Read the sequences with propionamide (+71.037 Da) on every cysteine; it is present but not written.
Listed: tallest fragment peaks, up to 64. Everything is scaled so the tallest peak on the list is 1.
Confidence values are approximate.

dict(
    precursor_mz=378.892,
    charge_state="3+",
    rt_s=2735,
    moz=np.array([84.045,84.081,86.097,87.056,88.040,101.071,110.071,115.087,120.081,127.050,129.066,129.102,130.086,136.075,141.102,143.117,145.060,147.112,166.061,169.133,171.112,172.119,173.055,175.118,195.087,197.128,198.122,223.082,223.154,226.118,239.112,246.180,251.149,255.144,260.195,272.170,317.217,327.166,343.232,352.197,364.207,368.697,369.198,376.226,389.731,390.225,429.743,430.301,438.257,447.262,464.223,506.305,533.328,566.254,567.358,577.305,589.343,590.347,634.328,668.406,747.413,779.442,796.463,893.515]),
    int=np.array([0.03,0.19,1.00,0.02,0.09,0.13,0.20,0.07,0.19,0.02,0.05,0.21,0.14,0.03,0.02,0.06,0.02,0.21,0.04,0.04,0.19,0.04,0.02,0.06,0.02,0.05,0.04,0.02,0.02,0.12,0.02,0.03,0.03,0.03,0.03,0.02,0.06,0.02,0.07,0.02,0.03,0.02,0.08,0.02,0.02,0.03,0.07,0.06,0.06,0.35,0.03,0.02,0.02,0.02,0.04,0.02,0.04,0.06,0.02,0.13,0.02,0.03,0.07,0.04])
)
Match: LGAPQTHLGLK
Confidence: 99%
Lower-ranked matches: none in contention
Modified residues: none
Calculated mass: 1133.6557 Da
Explained intensity: 74%
Order not shown by the fragments: L1-G2
Annotated peaks:
84.05 imm(Q-NH3)
84.08 imm(K-NH3)
86.10 imm(L/I)
101.07 imm(Q)
110.07 imm(H)
129.07 int(GA)
129.10 y1-H2O
130.09 y1-NH3
143.12 a2
147.11 y1
171.11 b2
198.12 int(PQ-CO)
223.15 int(HL-CO)
226.12 int(PQ)
239.11 int(TH)
251.15 int(HL)
260.20 y2
317.22 y3
327.17 int(PQT)
352.20 int(THL)
389.73 y7-H2O++
390.23 y7-NH3++
430.30 y4
438.26 y8-H2O++
447.26 y8++
464.22 int(PQTH)
567.36 y5
577.31 int(PQTHL)
634.33 int(PQTHLG)
668.41 y6
779.44 y7-NH3
796.46 y7
893.52 y8

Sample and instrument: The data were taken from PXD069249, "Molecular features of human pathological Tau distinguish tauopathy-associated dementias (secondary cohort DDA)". Taxonomy: Homo sapiens. Digestion protease: trypsin. The mass spectrometer used was Q Exactive HF, with HCD as the fragmentation method.